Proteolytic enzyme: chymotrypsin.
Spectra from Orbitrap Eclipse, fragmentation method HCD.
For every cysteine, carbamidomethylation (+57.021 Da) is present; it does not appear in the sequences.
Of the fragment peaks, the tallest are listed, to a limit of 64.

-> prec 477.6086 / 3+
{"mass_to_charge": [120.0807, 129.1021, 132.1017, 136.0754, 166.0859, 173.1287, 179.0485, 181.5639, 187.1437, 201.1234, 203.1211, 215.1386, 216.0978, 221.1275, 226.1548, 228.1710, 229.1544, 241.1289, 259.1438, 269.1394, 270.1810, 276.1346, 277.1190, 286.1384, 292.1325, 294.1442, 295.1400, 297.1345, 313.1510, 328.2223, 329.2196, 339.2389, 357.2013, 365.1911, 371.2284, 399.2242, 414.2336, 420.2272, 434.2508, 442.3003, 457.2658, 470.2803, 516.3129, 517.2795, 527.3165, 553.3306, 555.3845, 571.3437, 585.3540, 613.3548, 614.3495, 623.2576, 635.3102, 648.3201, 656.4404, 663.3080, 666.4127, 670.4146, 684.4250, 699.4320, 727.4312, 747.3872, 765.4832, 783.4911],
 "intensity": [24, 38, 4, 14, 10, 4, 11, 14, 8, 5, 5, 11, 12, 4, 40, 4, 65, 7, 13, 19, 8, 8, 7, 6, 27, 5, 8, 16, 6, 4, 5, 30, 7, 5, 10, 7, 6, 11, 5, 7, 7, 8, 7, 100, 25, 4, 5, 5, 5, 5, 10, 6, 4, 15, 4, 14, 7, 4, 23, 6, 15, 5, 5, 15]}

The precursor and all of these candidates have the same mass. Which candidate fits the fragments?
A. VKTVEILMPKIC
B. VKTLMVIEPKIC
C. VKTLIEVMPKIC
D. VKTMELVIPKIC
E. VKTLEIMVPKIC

C - VKTLIEVMPKIC. For the b and y ions, the match counts are 10 for A, 8 for B, 13 for C, 7 for D and 11 for E.

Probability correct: 0.99
Peak labels:
517.2795 → y4
339.2389 → internal PKI
292.1325 → y2
684.4250 → b6
648.3201 → y5
783.4911 → b7
259.1438 → y4^2+
179.0485 → y1
420.2272 → y3
470.2803 → internal MPKI
442.3003 → b4
666.4127 → b6-18
457.2658 → internal TLIE
765.4832 → b7-18
329.2196 → b3
555.3845 → b5
747.3872 → y6
228.1710 → b2
328.2223 → internal TLI